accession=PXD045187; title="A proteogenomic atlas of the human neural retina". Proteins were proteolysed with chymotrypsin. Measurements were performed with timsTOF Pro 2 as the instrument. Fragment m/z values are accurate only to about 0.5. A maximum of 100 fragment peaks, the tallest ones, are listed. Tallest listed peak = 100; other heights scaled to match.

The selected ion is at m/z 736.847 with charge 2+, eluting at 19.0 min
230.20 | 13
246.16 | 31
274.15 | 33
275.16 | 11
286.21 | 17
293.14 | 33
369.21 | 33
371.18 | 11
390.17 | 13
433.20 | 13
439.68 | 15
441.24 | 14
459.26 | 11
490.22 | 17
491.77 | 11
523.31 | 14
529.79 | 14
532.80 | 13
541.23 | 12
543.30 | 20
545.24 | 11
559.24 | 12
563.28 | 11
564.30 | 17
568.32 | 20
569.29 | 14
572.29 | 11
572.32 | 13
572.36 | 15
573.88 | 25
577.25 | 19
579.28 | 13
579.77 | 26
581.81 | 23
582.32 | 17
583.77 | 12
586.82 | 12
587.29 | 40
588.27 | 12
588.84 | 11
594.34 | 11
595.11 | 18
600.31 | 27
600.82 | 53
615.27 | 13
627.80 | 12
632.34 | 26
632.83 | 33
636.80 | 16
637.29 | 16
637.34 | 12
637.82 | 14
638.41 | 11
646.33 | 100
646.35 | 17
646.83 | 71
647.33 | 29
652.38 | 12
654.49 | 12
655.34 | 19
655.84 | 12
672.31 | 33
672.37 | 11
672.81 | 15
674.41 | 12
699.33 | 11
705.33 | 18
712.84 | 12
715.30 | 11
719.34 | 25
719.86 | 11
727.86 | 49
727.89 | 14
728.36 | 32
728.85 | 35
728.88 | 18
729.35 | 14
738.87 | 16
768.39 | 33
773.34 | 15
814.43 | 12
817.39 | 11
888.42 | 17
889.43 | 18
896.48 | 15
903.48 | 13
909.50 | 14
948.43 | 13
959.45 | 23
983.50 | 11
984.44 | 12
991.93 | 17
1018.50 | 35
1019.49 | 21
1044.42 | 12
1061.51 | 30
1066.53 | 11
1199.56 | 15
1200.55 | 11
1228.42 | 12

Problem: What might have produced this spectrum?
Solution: SWDTSKKDLTEY (0.99)

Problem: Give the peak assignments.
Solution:
246.16	a2
274.15	b2
371.18	b3-H2O
490.22	b4
559.24	b5-H2O
577.25	b5
646.33	b11²⁺
705.33	b6
727.86	precursor-H2O²⁺
768.39	y6
896.48	y7
948.43	b8
983.50	y8
1044.42	b9-NH3
1061.51	b9
1199.56	y10
1200.55	y10 13C

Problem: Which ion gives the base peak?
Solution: Identity of m/z 646.33: b11²⁺ - the first 11 residues (SWDTSKKDLTE), charge 2+.

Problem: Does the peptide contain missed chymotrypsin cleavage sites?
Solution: It contains 2, located after W2 and L9.

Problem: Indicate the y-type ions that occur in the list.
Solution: y6, y7, y8 and y10.